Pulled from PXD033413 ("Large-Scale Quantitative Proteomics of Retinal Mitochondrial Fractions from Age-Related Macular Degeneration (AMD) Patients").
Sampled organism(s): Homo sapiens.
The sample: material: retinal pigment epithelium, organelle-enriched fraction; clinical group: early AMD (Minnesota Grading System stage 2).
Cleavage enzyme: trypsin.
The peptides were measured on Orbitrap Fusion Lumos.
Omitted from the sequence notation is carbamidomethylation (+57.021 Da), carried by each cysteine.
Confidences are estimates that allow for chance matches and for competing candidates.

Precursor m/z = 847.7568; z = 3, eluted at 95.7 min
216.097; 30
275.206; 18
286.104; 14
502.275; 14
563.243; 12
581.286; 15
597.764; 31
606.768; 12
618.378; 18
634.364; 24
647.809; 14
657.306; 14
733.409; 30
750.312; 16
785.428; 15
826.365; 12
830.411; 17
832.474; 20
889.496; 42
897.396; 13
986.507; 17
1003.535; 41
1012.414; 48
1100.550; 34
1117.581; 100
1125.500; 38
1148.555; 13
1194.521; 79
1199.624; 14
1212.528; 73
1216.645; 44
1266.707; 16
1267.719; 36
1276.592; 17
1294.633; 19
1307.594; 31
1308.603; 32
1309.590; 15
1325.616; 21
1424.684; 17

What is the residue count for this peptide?
Residues: 22.

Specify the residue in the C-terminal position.
K = lysine.

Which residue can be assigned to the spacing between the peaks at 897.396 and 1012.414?
The two peaks differ by 115.018; this matches aspartate (D), residue mass 115.027.

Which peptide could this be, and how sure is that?
  SQYAHYFDLSLVNNGVDETLKK, probability 99%

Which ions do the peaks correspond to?
m/z 1117.58: y10
m/z 1194.52: b10-H2O
m/z 1212.53: b10
m/z 1012.41: b8
m/z 1216.65: y11
m/z 889.50: y8
m/z 1003.54: y9
m/z 1125.50: b9
m/z 1100.55: y10-NH3
m/z 1308.60: b11-NH3
m/z 597.76: b10-H2O++
m/z 1307.59: b11-H2O
m/z 733.41: y6
m/z 216.10: b2
m/z 1325.62: b11
m/z 832.47: y7
m/z 618.38: y5
m/z 275.21: y2
m/z 1424.68: b12
m/z 986.51: y9-NH3
m/z 750.31: b6
m/z 502.28: y9++
m/z 1199.62: y11-NH3
m/z 897.40: b7
m/z 563.24: b9++
m/z 606.77: b10++

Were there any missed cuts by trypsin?
No cut occurred after K21, so the count is 1.

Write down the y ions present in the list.
y2, y5, y6, y7, y8, y9, y10 and y11.

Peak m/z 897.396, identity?
m/z 897.396 corresponds to b7, i.e. the first 7 residues (SQYAHYF), charge 1+.